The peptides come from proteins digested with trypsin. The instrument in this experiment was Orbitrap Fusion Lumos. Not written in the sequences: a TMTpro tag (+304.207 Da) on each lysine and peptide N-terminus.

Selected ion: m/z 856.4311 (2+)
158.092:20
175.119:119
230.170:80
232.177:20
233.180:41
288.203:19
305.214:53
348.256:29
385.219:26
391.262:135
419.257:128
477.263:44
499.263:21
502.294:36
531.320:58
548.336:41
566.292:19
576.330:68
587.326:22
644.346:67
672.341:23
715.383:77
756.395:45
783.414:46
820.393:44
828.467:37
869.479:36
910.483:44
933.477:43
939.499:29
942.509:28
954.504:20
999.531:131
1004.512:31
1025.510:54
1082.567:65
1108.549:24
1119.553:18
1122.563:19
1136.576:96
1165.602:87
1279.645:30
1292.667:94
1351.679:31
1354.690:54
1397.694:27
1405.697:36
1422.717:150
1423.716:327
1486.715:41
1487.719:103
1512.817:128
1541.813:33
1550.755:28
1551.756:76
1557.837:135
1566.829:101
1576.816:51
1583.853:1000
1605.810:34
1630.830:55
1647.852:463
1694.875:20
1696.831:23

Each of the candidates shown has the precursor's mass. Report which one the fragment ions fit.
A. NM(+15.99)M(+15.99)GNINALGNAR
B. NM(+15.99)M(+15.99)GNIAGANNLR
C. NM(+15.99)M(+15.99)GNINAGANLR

B; NM(+15.99)M(+15.99)GNIAGANNLR. The matched b and y ions number 7 for A, 10 for B and 8 for C.

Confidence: 0.99
Peak identities: y1 = 175.119, y2 = 288.203, y5 = 587.326, y6 = 644.346, y7 = 715.383, y8 = 828.467, y9 = 942.509, y10 = 999.531, b1 = 419.257, b2 = 566.292, y1-17 = 158.092, y3-17 = 385.219, y4-17 = 499.263, y11-64 = 1082.567, b2-64 = 502.294, b5-64 = 820.393, b6-64 = 933.477, b7-64 = 1004.512, a1 = 391.262, whole tag = 305.214